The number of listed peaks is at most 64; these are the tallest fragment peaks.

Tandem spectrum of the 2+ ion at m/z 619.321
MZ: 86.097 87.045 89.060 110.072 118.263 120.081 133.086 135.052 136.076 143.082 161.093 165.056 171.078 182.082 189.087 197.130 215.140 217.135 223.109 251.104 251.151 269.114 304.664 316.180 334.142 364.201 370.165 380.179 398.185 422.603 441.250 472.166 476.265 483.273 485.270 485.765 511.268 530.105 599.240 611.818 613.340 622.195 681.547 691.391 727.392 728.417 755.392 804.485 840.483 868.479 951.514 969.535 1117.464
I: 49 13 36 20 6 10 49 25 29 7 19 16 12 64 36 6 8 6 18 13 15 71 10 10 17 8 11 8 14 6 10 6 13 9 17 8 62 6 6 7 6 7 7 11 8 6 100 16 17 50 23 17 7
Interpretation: HLM[+15.9949]LPFITSY
How sure: 99%
Mods: oxidation on M3
Elemental formula: C59H88N12O15S
Theoretical neutral mass: 1236.6213 Da
Intensity explained: 69%
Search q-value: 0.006
Protein match: Erlin-2 (ERLIN2, O94905)
Protein positions: 50-59
Species: Homo sapiens
Observed mass: 1236.627 Da
Peak labels:
755.392  b6
269.114  y2
182.082  y1
511.268  b4
868.479  b7
86.097  immonium L/I
189.087  int TS
136.076  immonium Y
951.514  b8-H2O
110.072  immonium H
161.093  int TS-CO
485.270  b8^2
840.483  a7
969.535  b8
251.151  b2
398.185  b3
251.104  y2-H2O
476.265  b8-H2O^2
171.078  int TS-H2O
691.391  b6-CH4SO
370.165  y3
120.081  immonium F
304.664  b5^2
483.273  a4
380.179  b3-H2O
215.140  int IT
197.130  int IT-H2O

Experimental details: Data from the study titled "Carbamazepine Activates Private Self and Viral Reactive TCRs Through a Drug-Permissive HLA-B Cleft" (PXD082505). Derived from Homo sapiens. Was there a digestion step? No, the peptides were measured without protease treatment. The spectra come from Orbitrap Fusion, and fragmentation was by HCD.